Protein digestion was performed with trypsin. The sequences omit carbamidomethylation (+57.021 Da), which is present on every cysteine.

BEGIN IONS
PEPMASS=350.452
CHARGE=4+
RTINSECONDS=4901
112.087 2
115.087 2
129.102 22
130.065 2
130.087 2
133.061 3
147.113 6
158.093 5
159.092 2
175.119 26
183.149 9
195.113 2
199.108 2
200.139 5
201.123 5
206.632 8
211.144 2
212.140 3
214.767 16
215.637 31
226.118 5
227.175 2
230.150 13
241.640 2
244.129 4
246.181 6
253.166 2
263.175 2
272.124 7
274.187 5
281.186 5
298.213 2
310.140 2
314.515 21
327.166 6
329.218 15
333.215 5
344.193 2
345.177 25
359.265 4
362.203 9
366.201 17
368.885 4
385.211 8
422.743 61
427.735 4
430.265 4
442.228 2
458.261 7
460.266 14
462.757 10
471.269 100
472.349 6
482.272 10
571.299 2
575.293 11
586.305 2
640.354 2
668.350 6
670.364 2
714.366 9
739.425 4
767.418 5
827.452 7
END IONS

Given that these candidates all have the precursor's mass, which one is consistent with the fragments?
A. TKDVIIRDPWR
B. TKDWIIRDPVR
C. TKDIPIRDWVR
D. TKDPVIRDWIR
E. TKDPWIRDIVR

Answer: C
b and y ions matched: 5 for A, 4 for B, 11 for C, 4 for D and 5 for E.

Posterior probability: 0.99
Peak annotations: 175.119 = y1 | 274.187 = y2 | 460.266 = y3 | 575.293 = y4 | 366.201 = y5^2+ | 422.743 = y6^2+ | 471.269 = y7^2+ | 314.515 = y7^3+ | 230.150 = b2 | 345.177 = b3 | 458.261 = b4 | 158.093 = y1-NH3 | 714.366 = y5-NH3 | 827.452 = y6-NH3 | 462.757 = y7-NH3^2+ | 212.140 = b2-H2O | 327.166 = b3-H2O | 430.265 = a4 | 183.149 = int(IP-CO) | 211.144 = int(IP) | 244.129 = int(KD) | 482.272 = int(PIRD) | 571.299 = int(IRDW) | 668.350 = int(PIRDW) | 767.418 = int(PIRDWV) | 112.087 = imm. R-NH3 | 159.092 = imm. W